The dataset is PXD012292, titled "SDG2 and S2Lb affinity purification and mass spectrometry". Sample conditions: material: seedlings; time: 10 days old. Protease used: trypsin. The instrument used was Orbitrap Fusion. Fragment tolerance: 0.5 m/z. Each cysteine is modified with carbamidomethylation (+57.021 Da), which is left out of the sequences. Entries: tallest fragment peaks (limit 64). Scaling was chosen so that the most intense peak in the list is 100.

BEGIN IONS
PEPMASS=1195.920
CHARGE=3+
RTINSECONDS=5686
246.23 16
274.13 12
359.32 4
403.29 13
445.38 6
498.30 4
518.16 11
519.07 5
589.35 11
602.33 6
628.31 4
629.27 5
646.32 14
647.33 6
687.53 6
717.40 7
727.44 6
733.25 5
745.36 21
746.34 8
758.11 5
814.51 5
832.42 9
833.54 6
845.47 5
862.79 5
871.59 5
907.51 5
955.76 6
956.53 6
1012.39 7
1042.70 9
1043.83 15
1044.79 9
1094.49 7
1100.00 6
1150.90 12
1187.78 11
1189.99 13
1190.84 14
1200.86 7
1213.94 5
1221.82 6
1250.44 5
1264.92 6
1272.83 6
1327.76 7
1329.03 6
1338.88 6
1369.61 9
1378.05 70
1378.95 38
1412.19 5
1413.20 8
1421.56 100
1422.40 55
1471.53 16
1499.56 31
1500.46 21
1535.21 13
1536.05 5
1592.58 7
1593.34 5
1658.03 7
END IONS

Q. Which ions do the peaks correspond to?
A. 445.38 y4, 687.53 y6 +EI, 871.59 y8 +LA, 1043.83 y10 +GD, 955.76 y19²⁺, 1012.39 y20²⁺ +I, 1150.90 y22²⁺ +NY, 1264.92 y24²⁺ +EV, 1378.05 y26²⁺ +PE, 1421.56 y27²⁺ +S, 1499.56 y29²⁺ +GV, 1535.21 y30²⁺ +A, 1592.58 y31²⁺ +D, 274.13 b2 +CL, 403.29 b3 +E, 518.16 b4 +D, 589.35 b5 +A, 646.32 b6 +G, 745.36 b7 +V, 832.42 b8 +S, 1187.78 b11 +PEE, 628.31 b6-H2O, 727.44 b7-H2O, 814.51 b8-H2O, 246.23 a2, 717.40 a7, 1189.99 precursor-H2O³⁺, 519.07 b4 M+1, 647.33 b6 M+1, 746.34 b7 M+1, 1044.79 y10 M+1

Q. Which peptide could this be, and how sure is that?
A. CLEDAGVSPEEVNYINAHATSTLAGDLAEINAIK
Probability correct: 0.99

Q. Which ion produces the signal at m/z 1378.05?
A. m/z 1378.05 = y26²⁺; the last 26 residues (PEEVNYINAHATSTLAGDLAEINAIK), charge 2+.

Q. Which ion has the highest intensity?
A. m/z 1421.56 = y27²⁺; the last 27 residues (SPEEVNYINAHATSTLAGDLAEINAIK), charge 2+.